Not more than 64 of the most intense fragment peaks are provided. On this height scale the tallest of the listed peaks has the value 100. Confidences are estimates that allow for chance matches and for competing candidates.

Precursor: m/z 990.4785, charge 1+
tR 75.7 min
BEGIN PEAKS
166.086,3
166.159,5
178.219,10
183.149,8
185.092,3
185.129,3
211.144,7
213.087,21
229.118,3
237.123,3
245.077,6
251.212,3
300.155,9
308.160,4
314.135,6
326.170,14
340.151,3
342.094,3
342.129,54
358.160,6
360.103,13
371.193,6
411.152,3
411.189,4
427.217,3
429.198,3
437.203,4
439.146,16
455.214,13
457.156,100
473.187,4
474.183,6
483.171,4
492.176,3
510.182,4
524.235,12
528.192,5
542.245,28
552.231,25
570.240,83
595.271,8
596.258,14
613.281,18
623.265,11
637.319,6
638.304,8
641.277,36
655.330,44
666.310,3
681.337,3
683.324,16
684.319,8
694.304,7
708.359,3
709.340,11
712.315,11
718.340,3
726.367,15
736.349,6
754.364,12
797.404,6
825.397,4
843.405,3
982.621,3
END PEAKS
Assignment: LPDEDLAAF
P(correct): 0.99
Other candidates: -
Modified residues: none
Monoisotopic mass: 989.4706 Da
Bond coverage: 7 of 8
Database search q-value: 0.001
Source protein: Constitutive coactivator of PPAR-gamma-like protein 2 (FAM120C, Q9NX05)
Position in protein: 320-328
Order taken from the database: L1-P2
Interpreted peaks: int. PDED (457.156), b5 (570.240), int. PDE (342.129), a6 (655.330), int. PDEDLA (641.277), a5 (542.245), b5-H2O (552.231), b6 (683.324), a7 (726.367), b3 (326.170), int. DED (360.103), b4 (455.214), b7 (754.364), int. DLA (300.155), a2 (183.149), b2 (211.144), int. EDL (358.160), b7-H2O (736.349), int. DLAA (371.193), a8 (797.404), y3 (308.160), b8 (825.397), int. DEDL (473.187), b4-H2O (437.203), int. EDLA (429.198), a4 (427.217), int. EDL-H2O (340.151), int. DED-H2O (342.094), y1 (166.086), y2 (237.123)

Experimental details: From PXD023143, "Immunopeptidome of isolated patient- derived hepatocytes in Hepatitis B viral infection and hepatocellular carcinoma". The material is from Homo sapiens. Recorded for this sample: extract: HLA-I bound peptides (immunoprecipitation). The peptides were not produced by a protease digestion step. MS/MS on Orbitrap Fusion Lumos, fragmentation by HCD.